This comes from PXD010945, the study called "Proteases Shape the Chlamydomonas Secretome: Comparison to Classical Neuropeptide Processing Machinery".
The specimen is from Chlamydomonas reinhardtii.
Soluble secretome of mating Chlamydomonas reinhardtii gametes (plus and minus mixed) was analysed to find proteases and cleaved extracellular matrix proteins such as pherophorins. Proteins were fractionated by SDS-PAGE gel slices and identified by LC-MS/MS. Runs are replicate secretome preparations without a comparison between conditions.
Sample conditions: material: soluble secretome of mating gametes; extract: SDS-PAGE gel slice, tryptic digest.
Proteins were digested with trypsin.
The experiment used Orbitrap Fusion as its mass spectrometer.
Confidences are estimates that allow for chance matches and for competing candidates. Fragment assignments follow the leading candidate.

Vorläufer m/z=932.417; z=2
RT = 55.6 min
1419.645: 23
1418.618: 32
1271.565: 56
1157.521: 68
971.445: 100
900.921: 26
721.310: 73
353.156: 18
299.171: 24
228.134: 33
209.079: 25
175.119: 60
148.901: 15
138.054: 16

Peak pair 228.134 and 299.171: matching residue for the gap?
The residue matching the gap of 71.037 is alanine (A), residue mass 71.037.

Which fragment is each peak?
| m/z | ion |
|---|---|
| 175.119 | y(1) |
| 721.310 | y(6) |
| 971.445 | y(8) |
| 1157.521 | y(10) |
| 1271.565 | y(11) |
| 1418.618 | y(12) |
| 228.134 | b(2) |
| 299.171 | b(3) |

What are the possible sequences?
INAM[Oxidation]FNGEHINSTEDR (99%)

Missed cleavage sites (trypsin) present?
Count: 0.

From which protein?
Glucose-6-phosphate isomerase (CHLRE_03g175400v5, A8IE23), residues 146 to 161.